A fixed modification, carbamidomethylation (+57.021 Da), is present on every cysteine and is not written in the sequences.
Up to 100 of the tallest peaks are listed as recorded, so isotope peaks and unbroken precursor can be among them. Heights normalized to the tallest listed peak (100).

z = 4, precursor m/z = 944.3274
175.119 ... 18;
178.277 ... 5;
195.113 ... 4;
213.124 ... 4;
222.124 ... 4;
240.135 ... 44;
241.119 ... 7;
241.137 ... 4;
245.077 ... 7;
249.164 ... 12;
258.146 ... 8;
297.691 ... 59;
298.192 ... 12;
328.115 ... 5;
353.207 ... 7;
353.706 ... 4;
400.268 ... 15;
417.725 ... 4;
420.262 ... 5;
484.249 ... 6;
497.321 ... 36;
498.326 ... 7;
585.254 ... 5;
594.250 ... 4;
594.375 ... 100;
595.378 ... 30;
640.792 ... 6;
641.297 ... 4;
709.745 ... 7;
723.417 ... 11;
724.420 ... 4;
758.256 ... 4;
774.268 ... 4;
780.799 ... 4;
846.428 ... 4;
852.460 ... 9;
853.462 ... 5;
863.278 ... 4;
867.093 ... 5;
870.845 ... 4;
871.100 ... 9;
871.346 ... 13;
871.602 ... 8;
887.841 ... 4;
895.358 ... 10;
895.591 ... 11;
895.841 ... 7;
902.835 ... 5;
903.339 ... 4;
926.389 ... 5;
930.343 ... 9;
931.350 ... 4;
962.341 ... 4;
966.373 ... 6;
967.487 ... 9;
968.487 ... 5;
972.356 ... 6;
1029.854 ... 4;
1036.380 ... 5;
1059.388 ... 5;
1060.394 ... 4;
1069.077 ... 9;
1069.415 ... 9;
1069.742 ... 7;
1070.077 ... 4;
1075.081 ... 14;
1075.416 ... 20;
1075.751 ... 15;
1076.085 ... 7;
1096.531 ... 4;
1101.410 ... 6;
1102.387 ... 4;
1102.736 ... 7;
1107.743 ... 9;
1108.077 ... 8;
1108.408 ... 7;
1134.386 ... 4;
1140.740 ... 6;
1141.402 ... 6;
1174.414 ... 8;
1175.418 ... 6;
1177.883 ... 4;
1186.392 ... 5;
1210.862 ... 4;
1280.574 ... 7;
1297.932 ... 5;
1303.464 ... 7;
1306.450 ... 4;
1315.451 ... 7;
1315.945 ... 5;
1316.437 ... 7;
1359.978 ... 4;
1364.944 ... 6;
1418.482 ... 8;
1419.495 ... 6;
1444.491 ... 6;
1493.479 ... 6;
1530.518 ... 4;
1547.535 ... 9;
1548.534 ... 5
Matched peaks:
mz,ion
175.119,y1
400.268,y3
497.321,y4
249.164,y4++
594.375,y5
297.691,y5++
723.417,y6
852.460,y7
967.487,y8
484.249,y8++
1096.531,y9
863.278,y20+++
258.146,b2
585.254,b5
594.250,b10++
780.799,b13++
902.835,b15++
353.207,y6-H2O++
417.725,y7-H2O++
1280.574,y11-H3PO4
640.792,y11-H3PO4++
240.135,b2-H2O
241.119,b2-NH3
926.389,b8-NH3
195.113,internal PP
245.077,internal DE
328.115,internal PDD
420.262,internal PPPK
241.137,b2-H2O 13C
298.192,y5++ 13C
353.706,y6-H2O++ 13C
498.326,y4 13C
595.378,y5 13C
641.297,y11-H3PO4++ 13C
724.420,y6 13C
853.462,y7 13C
903.339,b15++ 13C
968.487,y8 13C
Shortlist: {"KEPDDSRDEDEDEDES[Phospho]S[Phospho]EEDS[Phospho]EDEEPPPKR": "98%"}
Modifications: phosphorylation on S16, phosphorylation on S17 and phosphorylation on S21
Intensity explained: 55%
Observed mass: 3773.280 Da

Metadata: The study's record names Saccharomyces cerevisiae and Homo sapiens. Sample details: extract: phosphopeptides (Fe(III)-IMAC enrichment). Analysis was carried out on Orbitrap Fusion Lumos.